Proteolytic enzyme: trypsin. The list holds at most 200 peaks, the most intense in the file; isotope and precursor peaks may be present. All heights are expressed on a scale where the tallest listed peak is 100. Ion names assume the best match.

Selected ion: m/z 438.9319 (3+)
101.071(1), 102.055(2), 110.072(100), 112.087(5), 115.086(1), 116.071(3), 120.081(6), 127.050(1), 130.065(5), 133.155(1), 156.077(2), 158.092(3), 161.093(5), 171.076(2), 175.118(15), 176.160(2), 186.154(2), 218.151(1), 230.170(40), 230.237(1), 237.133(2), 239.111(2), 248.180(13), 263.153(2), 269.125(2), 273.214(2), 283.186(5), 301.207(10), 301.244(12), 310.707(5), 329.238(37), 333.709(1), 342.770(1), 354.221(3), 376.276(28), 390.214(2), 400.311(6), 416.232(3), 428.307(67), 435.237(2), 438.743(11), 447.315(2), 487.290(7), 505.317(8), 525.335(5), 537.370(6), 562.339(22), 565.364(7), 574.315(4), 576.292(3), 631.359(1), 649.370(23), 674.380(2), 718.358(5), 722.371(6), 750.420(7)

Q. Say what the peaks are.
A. 376.276 y1+ +K[+229.1629]; 505.317 y2+ +E; 562.339 y3+ +G; 649.370 y4+ +S; 750.420 y5+ +T; 329.238 b1+ +[+229.1629]-V; 428.307 b2+ +V; 565.364 b3+ +H; 283.186 b3++; 333.709 b4++ +T; 631.359 y4-H2O+; 435.237 y6-H2O++; 301.244 a1+; 400.311 a2+; 537.370 a3+; 237.133 internal VH; 239.111 internal HT; 102.055 imm E; 110.072 imm H; 230.170 whole tag

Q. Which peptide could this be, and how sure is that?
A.
1. [+229.1629]-VVHTSGEK[+229.1629] [secure, 99%]

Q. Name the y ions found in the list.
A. y1, y2, y3, y4 and y5.

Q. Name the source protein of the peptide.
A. Ras association domain-containing protein 2 (RASSF2, P50749), residues 225 to 232.